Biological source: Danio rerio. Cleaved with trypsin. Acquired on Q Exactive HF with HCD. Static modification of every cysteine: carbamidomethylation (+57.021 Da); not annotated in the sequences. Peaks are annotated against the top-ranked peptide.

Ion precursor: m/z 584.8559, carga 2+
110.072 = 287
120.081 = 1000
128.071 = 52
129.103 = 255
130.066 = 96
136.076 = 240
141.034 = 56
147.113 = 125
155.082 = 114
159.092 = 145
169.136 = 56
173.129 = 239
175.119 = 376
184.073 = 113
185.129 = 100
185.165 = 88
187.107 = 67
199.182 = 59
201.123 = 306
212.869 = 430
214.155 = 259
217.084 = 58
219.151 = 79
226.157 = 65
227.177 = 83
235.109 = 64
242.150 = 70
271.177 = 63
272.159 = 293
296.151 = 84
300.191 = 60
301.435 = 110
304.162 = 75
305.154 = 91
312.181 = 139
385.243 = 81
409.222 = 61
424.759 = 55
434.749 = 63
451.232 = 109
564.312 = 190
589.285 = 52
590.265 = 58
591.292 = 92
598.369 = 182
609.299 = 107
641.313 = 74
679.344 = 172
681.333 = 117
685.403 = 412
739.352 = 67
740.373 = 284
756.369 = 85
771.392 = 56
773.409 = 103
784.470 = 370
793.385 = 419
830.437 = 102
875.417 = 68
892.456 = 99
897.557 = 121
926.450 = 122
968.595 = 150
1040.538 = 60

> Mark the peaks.
173.129	a2
175.119	y1
201.123	b2
271.177	y2-NH3
272.159	b3
300.191	int LVS
385.243	b4
598.369	y5
685.403	y6
784.470	y7
897.557	y8
968.595	y9

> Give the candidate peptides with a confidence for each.
SLALVSPVNIR (very high)

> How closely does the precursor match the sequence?
The theoretical m/z is 584.8561, which gives an error of -0.3 ppm.

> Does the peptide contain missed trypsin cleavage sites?
Count: 0.

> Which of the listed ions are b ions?
b2, b3 and b4.

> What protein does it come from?
AP-1 complex subunit gamma (ap1g2, B0R024), residues 369 to 379.